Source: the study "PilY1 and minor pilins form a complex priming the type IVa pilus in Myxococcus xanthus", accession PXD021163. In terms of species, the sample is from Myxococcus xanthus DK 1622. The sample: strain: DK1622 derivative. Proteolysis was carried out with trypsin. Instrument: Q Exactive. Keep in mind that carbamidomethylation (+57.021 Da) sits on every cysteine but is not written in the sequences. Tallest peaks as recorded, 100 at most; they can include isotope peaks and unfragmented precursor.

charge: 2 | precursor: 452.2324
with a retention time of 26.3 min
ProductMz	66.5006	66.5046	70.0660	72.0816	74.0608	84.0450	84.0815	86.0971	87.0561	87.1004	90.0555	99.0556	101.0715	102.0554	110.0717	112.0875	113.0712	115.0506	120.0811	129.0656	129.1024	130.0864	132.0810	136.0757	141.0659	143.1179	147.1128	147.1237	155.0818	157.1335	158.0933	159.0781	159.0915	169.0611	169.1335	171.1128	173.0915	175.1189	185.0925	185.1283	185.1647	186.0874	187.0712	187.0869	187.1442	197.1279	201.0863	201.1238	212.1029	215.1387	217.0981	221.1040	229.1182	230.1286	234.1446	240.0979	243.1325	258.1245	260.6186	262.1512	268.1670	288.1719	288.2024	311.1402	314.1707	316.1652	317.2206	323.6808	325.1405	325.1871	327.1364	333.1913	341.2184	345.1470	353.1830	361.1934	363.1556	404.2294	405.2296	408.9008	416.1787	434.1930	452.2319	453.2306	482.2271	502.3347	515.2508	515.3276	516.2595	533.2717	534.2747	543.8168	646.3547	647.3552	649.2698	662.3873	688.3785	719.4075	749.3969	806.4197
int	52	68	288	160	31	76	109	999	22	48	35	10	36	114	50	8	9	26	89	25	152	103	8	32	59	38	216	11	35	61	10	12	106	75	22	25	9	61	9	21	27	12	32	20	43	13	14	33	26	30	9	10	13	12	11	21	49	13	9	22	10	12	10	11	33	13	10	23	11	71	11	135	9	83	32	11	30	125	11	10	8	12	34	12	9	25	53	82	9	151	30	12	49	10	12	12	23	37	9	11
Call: EGALEAWK
Est. probability: 0.98
Calculated monoisotopic mass: 902.4498 Da; Error: +0.5 ppm; Matched intensity: 60%; Backbone bonds with an ion: 6 of 7; Measured neutral mass: 902.450 Da
Ion assignments: 86.0971 (immonium L/I), 147.1128 (y_1), 129.1024 (y_1-H2O), 533.2717 (y_4), 333.1913 (y_2), 404.2294 (y_3), 102.0554 (a_1), 84.0815 (immonium K-NH3), 159.0915 (immonium W), 130.0864 (y_1-NH3), 84.0450 (immonium E-H2O), 169.0611 (b_2-H2O), 157.1335 (internal AL-CO), 243.1325 (internal LE), 646.3547 (y_5), 87.1004 (immonium L/I isotope), 101.0715 (internal GA-CO), 452.2319 (parent(2+)), 314.1707 (internal ALE), 353.1830 (b_4-H2O), 187.0712 (b_2), 215.1387 (internal LE-CO), 534.2747 (y_4 isotope), 129.0656 (internal GA), 323.6808 (y_5(2+)), 185.1283 (internal AL), 240.0979 (b_3-H2O), 201.0863 (internal EA), 316.1652 (y_2-NH3), 258.1245 (internal AW), 159.0781 (a_2), 230.1286 (internal AW-CO), 405.2296 (y_3 isotope), 647.3552 (y_5 isotope), 173.0915 (internal EA-CO), 482.2271 (b_5-H2O)
Looks chimeric with: GGAGFPTGLK [z=2] - 115.0506 (b_2), 186.0874 (b_3), 317.2206 (y_3), 662.3873 (y_6), 719.4075 (y_7)